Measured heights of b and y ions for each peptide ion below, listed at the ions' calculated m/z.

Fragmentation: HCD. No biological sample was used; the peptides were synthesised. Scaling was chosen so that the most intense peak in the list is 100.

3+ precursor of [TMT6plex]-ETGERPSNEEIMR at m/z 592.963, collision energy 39
175.119 83 y1
306.159 8 y2
359.213 21 b1
401.716 38 b5^2+
419.243 25 y3
460.260 8 b2
488.232 12 y8^2+
517.282 21 b3
548.286 21 y4
550.780 12 b8^2+
566.282 12 y9^2+
615.302 29 b9^2+
646.325 25 b4
659.314 8 y11^2+
677.329 12 y5
679.823 100 b10^2+
709.838 25 y12^2+
736.365 29 b11^2+
791.372 12 y6
801.885 17 b12^2+
878.404 12 y7
975.456 42 y8

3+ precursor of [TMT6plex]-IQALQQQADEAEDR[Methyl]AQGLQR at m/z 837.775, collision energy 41
175.119 64 y1
303.178 5 y2
343.254 67 b1
416.262 4 y3
421.751 42 y7^2+
471.313 85 b2
473.283 18 y4
479.265 27 y8^2+
542.350 100 b3
579.305 22 y10^2+
601.342 17 y5
643.826 42 y11^2+
655.434 60 b4
672.379 29 y6
736.858 5 y13^2+
783.493 41 b5
842.495 6 y7
864.917 4 y15^2+
911.551 12 b6
928.946 3 y16^2+
985.488 8 y17^2+
1021.006 8 y18^2+
1085.036 9 y19^2+
1225.674 7 b9

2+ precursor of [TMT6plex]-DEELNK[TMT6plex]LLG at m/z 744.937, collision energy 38
330.236 55 y4^2+
345.197 40 b1
474.240 24 b2
594.337 100 b6^2+
603.282 44 b3
650.879 93 b7^2+
659.465 14 y4
707.421 50 b8^2+
716.366 25 b4
773.508 18 y5
830.409 26 b5
886.592 15 y6
1015.635 7 y7

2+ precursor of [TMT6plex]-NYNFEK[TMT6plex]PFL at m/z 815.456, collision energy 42
279.170 12 y2
344.213 100 b1
376.223 13 y3
507.276 42 b2
621.319 71 b3
627.848 27 b6^2+
676.374 3 b7^2+
733.481 25 y4
749.908 4 b8^2+
768.388 33 b4
862.524 6 y5
897.430 60 b5
1009.592 6 y6
1123.635 4 y7
1286.698 2 y8

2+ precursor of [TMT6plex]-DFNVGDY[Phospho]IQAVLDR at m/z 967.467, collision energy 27
175.119 100 y1
290.146 18 y2
345.197 66 b1
403.230 45 y3
492.266 30 b2
502.298 24 y4
573.336 19 y5
606.308 43 b3
701.394 14 y6
705.377 65 b4
762.398 7 b5
877.425 67 b6
1057.508 50 y8
1120.455 13 b7
1172.535 8 y9
1229.556 59 y10
1233.539 10 b8
1328.625 17 y11
1361.598 8 b9
1432.635 16 b10
1442.667 18 y12
1531.703 19 b11
1589.736 25 y13
1759.814 30 b13

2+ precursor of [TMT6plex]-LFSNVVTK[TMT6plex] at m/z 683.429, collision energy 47
343.254 100 b1
376.276 51 y1
477.323 50 y2
490.323 37 b2
576.392 28 y3
577.355 31 b3
675.460 8 y4
691.398 73 b4
789.503 4 y5
790.466 28 b5
876.535 6 y6
889.534 8 b6
1023.604 4 y7

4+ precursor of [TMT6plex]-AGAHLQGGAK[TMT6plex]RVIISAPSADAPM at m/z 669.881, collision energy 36
150.058 2 y1
247.111 100 y2
283.666 5 b4^2+
301.207 2 b1
318.148 3 y3
340.208 1 b5^2+
404.237 2 b6^2+
429.266 4 b3
566.325 3 b4
573.358 3 b13^3+
611.053 4 b14^3+
640.063 7 b15^3+
663.742 21 b16^3+
679.409 1 b5
696.093 2 b17^3+
725.104 9 b18^3+
748.783 4 b19^3+
787.125 70 b20^3+
810.804 9 b21^3+
859.533 1 b13^2+
959.591 2 b15^2+
995.110 2 b16^2+

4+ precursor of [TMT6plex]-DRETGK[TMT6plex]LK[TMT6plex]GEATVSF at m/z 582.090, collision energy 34
166.086 100 y1
251.153 7 b2^2+
253.118 84 y2
315.674 5 b3^2+
345.197 8 b1
366.198 1 b4^2+
501.298 10 b2
539.341 4 b8^3+
558.349 2 b9^3+
573.338 6 b6^2+
601.363 26 b10^3+
625.042 25 b11^3+
658.724 80 b12^3+
661.054 4 y14^3+
691.747 39 b13^3+
720.758 21 b14^3+
901.541 3 b10^2+
937.059 2 b11^2+
987.583 2 b12^2+

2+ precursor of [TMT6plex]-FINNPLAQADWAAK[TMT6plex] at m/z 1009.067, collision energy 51
376.276 21 y1
377.239 100 b1
447.313 16 y2
490.323 25 b2
518.350 9 y3
604.366 29 b3
704.429 4 y4
718.409 24 b4
815.461 4 b5
928.545 2 b6

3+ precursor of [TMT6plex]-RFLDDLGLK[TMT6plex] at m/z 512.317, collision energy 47
193.639 38 b1^2+
267.173 12 b2^2+
323.716 11 b3^2+
376.276 100 y1
381.229 78 b4^2+
386.271 19 b1
438.742 88 b5^2+
489.360 23 y2
495.285 4 b6^2+
523.795 9 b7^2+
533.340 7 b2
546.381 61 y3
646.424 6 b3
659.465 15 y4
761.451 17 b4
774.492 5 y5
876.478 21 b5
1046.583 4 b7
1149.672 2 y8